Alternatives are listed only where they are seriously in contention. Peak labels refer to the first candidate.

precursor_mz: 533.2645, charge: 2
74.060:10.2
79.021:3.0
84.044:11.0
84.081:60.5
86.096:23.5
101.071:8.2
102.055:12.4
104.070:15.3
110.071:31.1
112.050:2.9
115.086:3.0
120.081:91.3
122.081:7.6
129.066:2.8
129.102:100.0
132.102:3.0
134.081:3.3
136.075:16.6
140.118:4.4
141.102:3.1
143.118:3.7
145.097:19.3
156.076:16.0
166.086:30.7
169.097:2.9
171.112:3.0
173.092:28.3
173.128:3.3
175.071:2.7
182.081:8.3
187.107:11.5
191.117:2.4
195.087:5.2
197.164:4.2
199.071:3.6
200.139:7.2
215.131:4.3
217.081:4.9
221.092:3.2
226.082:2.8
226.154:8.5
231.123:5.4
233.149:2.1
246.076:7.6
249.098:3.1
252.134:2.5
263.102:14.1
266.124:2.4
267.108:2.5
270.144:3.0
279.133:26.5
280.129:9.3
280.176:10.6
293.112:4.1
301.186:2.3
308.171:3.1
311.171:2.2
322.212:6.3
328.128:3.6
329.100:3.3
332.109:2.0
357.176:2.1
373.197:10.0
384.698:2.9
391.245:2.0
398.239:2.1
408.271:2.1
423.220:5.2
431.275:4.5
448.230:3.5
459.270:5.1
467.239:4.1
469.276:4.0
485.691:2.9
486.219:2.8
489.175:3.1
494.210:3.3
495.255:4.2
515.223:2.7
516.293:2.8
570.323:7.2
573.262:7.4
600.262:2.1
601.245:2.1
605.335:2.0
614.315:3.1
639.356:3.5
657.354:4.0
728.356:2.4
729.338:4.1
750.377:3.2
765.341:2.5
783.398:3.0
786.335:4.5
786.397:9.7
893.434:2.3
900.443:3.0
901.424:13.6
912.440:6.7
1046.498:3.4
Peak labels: 120.081 Imm-F, 84.081 Imm-K-NH3, 166.086 y1, 173.092 b2, 145.097 a2, 263.102 y2-NH3, 102.055 Imm-E, 84.044 Imm-E-H2O, 74.060 a1, 786.397 b8, 280.129 y2, 570.323 b6, 657.354 b7, 469.276 b5, 900.443 b9, 270.144 int. PAT, 384.698 b8-H2O 2+, 486.219 int. PATSE, 765.341 y7, 252.134 int. PAT-H2O, 893.434 y8, 301.186 b3, 357.176 int. PATS, 600.262 int. PATSEN, 398.239 b4
Putative peptide: TAKPATSENF
Est. probability: 99%
Not ruled out: n/a
Modified residues: none
Chemical formula: C46H72N12O17
Precursor error: +0.6 ppm
Share of listed intensity explained: 39%
Bonds covered: 8 of 9
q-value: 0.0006
Precursor neutral mass: 1064.514 Da
Residues whose order the peaks leave open: T1-A2
Probable co-eluting peptide: SVRDDPLEH [z=2] - 156.076 y1, 187.107 b2, 495.255 y4, 573.262 b5, 783.398 b7, 912.440 b8

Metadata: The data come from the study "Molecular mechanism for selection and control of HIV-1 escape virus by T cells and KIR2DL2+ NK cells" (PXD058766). Species listed for the study: Homo sapiens and Human immunodeficiency virus 1. HLA class I-peptide complexes immunoprecipitated with W6/32 from infected cells, acid-eluted, RP-HPLC pre-fractionated into odd/even pools; nanoLC C18 60 min gradient, Q Exactive HF-X DDA, HCD. Recorded for this sample: strain: CD4.221-C*12:02; material: B lymphoblastoid cells; treatment: HIV-1 NL4-3 infection; genotype: virus wild type; time: 3 days post infection; extract: HLA class I peptides (W6/32 immunoprecipitation); fraction: odd fraction pool. Protease: none.